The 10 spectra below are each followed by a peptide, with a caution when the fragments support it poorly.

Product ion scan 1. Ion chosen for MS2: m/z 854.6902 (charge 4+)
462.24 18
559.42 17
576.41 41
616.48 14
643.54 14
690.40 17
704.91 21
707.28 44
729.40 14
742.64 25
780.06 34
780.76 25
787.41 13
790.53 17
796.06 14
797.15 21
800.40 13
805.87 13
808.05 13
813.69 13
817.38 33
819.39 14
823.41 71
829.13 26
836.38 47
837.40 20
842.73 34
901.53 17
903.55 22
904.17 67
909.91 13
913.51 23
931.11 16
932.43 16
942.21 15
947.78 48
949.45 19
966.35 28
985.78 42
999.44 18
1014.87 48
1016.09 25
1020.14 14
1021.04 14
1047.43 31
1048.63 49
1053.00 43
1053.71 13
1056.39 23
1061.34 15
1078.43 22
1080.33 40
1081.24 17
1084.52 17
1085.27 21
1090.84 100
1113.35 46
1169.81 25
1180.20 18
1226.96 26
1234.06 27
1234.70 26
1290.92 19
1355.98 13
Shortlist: none found

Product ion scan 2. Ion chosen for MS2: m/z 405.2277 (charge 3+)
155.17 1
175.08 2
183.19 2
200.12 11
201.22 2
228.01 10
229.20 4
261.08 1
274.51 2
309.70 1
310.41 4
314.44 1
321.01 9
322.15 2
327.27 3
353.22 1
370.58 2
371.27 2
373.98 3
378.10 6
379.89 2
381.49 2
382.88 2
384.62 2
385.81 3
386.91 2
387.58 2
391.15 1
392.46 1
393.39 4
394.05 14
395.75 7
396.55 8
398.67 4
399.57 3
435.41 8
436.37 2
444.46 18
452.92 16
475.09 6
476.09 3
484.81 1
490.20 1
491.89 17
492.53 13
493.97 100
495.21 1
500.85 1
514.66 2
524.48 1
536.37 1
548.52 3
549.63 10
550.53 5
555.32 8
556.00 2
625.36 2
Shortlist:
* NLVTHVDFLR | moderate
Interpreted peaks: a2 (200.12), b2 (228.01), b3 (327.27), y6^2 (394.05), y3 (435.41), y3 M+1 (436.37), y7^2 (444.46), y8^2 (493.97)

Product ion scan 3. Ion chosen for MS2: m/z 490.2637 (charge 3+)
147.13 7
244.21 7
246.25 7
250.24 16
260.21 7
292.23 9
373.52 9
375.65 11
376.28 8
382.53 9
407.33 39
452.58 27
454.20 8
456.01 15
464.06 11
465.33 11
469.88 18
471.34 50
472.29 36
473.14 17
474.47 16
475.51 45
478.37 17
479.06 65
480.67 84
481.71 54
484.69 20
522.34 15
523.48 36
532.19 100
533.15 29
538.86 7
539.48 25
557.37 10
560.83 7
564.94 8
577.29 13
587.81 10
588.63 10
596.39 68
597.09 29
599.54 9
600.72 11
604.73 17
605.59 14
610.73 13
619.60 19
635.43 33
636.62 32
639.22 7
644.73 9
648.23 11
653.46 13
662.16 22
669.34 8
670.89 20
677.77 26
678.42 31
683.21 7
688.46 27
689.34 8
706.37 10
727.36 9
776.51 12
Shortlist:
* NYKGNEKLDFLK | very strong
Molecular formula: C67H105N17O20
Mass error: -2.0 ppm
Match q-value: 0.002
Interpreted peaks: y1 (147.13), y2 (260.21), y6^2 (382.53), y3 (407.33), b8^2 (474.47), y4 (522.34), y9^2 or b9^2 (532.19), b5 (577.29), y10^2 (596.39), y5 (635.43), b11^2 (662.16), y11^2 (677.77), b6 (706.37)

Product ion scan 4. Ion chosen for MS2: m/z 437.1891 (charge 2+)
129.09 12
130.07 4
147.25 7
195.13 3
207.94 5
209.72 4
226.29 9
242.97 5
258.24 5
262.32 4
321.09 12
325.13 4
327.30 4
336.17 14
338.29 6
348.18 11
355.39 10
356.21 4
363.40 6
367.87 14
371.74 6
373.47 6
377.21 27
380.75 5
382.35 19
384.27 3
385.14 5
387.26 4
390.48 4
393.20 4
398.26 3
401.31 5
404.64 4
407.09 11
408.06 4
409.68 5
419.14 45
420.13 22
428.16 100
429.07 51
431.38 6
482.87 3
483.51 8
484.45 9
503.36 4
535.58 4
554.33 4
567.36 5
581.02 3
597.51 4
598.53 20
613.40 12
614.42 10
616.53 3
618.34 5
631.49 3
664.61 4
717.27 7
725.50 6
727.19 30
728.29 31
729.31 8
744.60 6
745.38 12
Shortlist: unassigned

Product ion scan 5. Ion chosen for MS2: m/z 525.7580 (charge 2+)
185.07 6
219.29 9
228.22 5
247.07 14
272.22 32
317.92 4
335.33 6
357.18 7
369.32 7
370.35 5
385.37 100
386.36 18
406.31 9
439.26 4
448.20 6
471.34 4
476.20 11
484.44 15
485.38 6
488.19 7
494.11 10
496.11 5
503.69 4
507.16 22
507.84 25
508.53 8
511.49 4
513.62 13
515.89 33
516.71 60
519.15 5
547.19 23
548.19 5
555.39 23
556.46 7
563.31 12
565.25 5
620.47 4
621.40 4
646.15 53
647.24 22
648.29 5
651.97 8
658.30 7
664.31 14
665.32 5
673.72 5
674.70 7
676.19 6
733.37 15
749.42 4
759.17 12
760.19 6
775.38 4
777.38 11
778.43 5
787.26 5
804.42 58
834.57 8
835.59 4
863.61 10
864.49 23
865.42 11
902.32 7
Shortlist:
* VFAGIDGDEK | strong
Molecular formula: C46H71N11O17
Mass error: -1.4 ppm
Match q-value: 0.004
Interpreted peaks: a2 (219.29), b2 (247.07), b4-18 (357.18), y4 (448.20), y9^2 (476.20), b5 (488.19), parent-18^2 (516.71), y5 (563.31), y6-18 (658.30), y7 (733.37), b8 (775.38), y8 (804.42)

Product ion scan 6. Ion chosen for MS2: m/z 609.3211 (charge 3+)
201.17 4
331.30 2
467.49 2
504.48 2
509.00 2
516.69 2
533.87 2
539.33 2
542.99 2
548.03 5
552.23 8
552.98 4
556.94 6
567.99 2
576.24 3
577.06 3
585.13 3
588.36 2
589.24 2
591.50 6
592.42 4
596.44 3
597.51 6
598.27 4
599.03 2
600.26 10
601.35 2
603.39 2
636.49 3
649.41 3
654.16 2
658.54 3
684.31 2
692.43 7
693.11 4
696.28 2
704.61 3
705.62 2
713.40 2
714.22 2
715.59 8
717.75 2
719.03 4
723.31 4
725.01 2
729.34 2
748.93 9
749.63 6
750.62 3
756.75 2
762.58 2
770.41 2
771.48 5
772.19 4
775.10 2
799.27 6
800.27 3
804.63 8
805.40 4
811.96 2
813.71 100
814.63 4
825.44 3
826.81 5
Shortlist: no confident match

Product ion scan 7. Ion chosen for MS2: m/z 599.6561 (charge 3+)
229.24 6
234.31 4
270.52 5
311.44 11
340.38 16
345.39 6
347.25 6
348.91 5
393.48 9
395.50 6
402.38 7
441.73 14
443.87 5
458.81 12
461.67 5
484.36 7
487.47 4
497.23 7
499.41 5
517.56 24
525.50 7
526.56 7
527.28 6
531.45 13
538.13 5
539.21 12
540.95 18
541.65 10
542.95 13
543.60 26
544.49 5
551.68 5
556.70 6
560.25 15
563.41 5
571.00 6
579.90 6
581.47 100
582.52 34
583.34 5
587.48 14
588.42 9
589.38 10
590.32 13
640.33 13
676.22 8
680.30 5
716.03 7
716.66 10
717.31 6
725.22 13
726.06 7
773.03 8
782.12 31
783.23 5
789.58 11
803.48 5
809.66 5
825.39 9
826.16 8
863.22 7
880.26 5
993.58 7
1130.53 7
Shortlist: unassigned

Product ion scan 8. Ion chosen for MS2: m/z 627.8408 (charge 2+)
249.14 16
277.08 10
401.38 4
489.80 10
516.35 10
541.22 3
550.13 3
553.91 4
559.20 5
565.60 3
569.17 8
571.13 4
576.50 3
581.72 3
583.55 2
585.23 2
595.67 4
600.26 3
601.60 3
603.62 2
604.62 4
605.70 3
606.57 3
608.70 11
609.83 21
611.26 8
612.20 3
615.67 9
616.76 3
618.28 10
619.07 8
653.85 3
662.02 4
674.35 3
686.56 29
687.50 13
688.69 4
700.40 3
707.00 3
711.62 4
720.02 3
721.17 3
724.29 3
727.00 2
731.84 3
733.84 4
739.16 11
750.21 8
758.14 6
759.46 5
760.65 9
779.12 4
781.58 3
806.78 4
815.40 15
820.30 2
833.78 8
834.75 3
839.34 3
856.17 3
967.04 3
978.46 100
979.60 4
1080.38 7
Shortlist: unassigned

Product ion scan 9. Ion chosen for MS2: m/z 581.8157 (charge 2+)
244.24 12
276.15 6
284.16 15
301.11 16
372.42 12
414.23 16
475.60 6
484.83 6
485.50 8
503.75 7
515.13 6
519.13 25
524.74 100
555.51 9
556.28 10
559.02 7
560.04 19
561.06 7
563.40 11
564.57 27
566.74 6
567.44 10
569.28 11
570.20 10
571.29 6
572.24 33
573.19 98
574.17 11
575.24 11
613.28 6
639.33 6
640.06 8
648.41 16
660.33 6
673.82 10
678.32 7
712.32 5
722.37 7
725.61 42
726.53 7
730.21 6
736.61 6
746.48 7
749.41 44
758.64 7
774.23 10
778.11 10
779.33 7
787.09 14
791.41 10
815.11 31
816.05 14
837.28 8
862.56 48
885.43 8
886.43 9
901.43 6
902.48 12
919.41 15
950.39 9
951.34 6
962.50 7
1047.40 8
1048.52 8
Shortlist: unassigned

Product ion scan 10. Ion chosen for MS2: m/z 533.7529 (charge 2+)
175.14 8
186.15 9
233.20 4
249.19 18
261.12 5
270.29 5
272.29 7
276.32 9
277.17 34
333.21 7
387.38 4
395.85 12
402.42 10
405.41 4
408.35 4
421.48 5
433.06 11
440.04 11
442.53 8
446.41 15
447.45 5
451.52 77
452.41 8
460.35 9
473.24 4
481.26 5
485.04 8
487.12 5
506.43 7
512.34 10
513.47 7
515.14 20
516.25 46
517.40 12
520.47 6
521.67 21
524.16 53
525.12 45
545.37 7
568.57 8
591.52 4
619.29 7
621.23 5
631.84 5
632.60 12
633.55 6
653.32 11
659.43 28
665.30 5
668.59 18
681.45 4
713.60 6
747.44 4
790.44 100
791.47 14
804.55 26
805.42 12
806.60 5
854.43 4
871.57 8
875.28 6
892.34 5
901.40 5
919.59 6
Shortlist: no peptide assigned

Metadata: Species listed for the study: Bathymodiolus thermophilus and Bathymodiolus azoricus. The enzyme used for digestion was trypsin. The fragment scans are low resolution (about ±0.5 m/z).